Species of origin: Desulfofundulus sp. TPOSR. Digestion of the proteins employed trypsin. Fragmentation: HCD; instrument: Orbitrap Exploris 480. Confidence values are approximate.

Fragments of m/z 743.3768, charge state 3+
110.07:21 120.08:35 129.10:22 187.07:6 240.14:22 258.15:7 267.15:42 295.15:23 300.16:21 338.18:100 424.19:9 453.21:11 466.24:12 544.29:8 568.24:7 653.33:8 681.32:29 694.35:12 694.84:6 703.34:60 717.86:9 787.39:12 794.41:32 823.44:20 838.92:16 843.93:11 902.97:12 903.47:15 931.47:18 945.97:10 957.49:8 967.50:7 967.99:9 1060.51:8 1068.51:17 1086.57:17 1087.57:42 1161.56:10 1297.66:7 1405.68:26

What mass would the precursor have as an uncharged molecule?
That works out to 2227.109 Da: (m/z − 1.00728) × 3.

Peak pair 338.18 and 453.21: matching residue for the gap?
The observed gap, 115.03, agrees with the residue mass of aspartate (D), 115.03.

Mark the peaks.
m/z 110.07: immonium H
m/z 120.08: immonium F
m/z 240.14: int EK-H2O
m/z 258.15: int EK
m/z 267.15: a2
m/z 295.15: b2
m/z 338.18: y2
m/z 424.19: b3
m/z 453.21: y3
m/z 466.24: y7++
m/z 568.24: y4
m/z 653.33: b5
m/z 681.32: y5
m/z 703.34: y11++
m/z 717.86: b12++
m/z 794.41: y6
m/z 823.44: b7
m/z 838.92: y14++
m/z 902.97: y15++
m/z 903.47: b8-NH3
m/z 931.47: y7
m/z 945.97: b16++
m/z 967.50: y16++
m/z 1060.51: y8
m/z 1161.56: y9
m/z 1297.66: b11
m/z 1405.68: y11

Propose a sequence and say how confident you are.
  FFEKTGIPFTEHLIDDYR (99%)